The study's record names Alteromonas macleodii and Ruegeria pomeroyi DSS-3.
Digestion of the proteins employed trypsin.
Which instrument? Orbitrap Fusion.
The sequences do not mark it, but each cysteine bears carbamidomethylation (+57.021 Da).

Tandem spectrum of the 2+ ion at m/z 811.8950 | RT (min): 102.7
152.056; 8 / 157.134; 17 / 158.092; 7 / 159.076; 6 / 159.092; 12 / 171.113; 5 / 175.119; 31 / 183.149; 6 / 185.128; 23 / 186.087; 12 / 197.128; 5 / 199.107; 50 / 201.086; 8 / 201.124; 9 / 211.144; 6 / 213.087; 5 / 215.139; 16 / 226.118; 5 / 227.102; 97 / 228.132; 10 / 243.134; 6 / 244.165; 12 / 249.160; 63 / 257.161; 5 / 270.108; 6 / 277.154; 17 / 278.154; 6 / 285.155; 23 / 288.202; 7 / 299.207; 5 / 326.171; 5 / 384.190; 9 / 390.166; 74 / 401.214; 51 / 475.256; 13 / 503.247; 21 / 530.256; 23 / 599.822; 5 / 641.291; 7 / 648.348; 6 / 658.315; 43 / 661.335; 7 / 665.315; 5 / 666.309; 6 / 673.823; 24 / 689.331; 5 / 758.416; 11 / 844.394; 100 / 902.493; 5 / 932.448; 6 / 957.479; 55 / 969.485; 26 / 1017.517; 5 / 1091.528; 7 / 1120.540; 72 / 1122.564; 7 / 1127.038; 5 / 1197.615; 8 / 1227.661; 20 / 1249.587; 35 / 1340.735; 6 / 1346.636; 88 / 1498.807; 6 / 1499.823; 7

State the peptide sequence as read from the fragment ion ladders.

Precursor neutral mass is 1621.775 Da (m/z 811.8950, charge state 2+).

y series (read from the C-terminus; start 19.018, water plus a proton):
y1 175.119: +156.101 = R
y3 401.214: +226.095 = a gap consistent with E + P
y4 530.256: +129.042 = E
y5 658.315: +128.059 = Q
y6 844.394: +186.079 = W
y7 957.479: +113.085 = L/I
y8 1120.540: +163.061 = Y
y9 1249.587: +129.047 = E
y10 1346.636: +97.049 = P
MH+ exceeds the last y ion by 276.15, corresponding to a gap consistent with L/I + Y

The b ladder begins at 1.007 (a proton) and is read from the N-terminus:
b2 277.154: +276.147 = a gap consistent with L/I + Y
b4 503.247: +226.093 = a gap consistent with E + P
b5 666.309: +163.062 = Y

What the steps support is {276.147}PEYLWQE{226.095}R; they leave the rest open. I and L are not distinguished.

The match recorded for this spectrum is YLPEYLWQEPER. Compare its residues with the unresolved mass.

Gap 276.147 -> YL (276.147)
Gap 226.095 -> PE (226.095)
Whole peptide: calculated 1621.778 Da, measured 1621.775.

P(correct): 99%
What each peak is: 158.092 = y1-17; 159.092 = imm. W; 175.119 = y1; 183.149 = internal-LP-28; 199.107 = internal-PE-28; 211.144 = internal-LP; 227.102 = internal-PE; 249.160 = a2; 277.154 = b2; 384.190 = y3-17; 390.166 = internal-PEY; 401.214 = y3; 475.256 = a4; 503.247 = b4; 530.256 = y4; 641.291 = y5-17; 658.315 = y5; 665.315 = y10-17^2; 666.309 = b5; 673.823 = y10^2; 689.331 = internal-PEYLW; 844.394 = y6; 957.479 = y7; 1120.540 = y8; 1249.587 = y9; 1346.636 = y10